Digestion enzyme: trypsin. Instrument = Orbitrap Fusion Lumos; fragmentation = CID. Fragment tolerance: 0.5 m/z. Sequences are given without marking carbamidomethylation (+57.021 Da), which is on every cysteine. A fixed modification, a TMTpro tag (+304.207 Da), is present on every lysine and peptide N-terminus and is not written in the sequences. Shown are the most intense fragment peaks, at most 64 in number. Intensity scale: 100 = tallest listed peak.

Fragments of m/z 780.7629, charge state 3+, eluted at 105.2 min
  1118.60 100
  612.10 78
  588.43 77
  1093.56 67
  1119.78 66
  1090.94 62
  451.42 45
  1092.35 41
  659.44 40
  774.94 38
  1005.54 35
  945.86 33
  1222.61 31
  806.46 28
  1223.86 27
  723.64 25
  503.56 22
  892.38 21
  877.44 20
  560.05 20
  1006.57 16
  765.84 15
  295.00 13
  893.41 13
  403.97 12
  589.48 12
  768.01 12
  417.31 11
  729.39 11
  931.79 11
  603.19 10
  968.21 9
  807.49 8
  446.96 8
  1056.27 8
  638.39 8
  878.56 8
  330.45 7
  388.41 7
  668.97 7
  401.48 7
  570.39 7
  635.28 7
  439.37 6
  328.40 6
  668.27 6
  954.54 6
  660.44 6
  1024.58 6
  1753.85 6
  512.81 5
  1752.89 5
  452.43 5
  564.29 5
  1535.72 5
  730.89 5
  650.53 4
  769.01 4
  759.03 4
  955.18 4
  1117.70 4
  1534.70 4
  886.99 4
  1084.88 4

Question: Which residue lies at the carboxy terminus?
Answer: K, lysine.

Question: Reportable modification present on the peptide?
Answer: No.

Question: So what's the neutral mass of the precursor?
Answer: Using (m/z − 1.00728) × 3, the mass is 2339.267 Da.

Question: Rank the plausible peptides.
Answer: TYCYLLPTFAFAHK (0.99)

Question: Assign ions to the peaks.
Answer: y2 2+ at 295.00, y3 2+ at 330.45, y4 2+ at 403.97, y5 2+ at 439.37, b4 2+ at 446.96, y1 at 451.42, y1 13C at 452.43, b5 2+ at 503.56, y6 2+ at 512.81, b6 2+ at 560.05, y2-H2O at 570.39, y2 at 588.43, y2 13C at 589.48, y8-H2O 2+ or y8-NH3 2+ at 603.19, y8 2+ at 612.10, y3 at 659.44, y3 13C at 660.44, y9 2+ at 668.27, b9-H2O 2+ at 723.64, b3 at 729.39, b10-H2O 2+ at 759.03, b10 2+ at 768.01, p-H2O 3+ at 774.94, y4 at 806.46, y4 13C at 807.49, y5 or b12 2+ at 877.44, b4 at 892.38, b4 13C at 893.41, b13 2+ at 945.86, y13 2+ at 968.21, b5 at 1005.54, y6 at 1024.58, b6 at 1118.60, b6 13C at 1119.78, y8 at 1222.61, b10 at 1534.70, b10 13C at 1535.72, b12 at 1752.89, b12 13C at 1753.85

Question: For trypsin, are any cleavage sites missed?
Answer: Zero missed sites.

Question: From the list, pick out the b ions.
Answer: b3, b4, b5, b6, b10, b12 and b13.

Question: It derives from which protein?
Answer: Pseudouridylate synthase 1 homolog (PUS1, Q9Y606), residues 200 to 213.

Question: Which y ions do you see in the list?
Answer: y1, y2, y3, y4, y5, y6, y8, y9 and y13.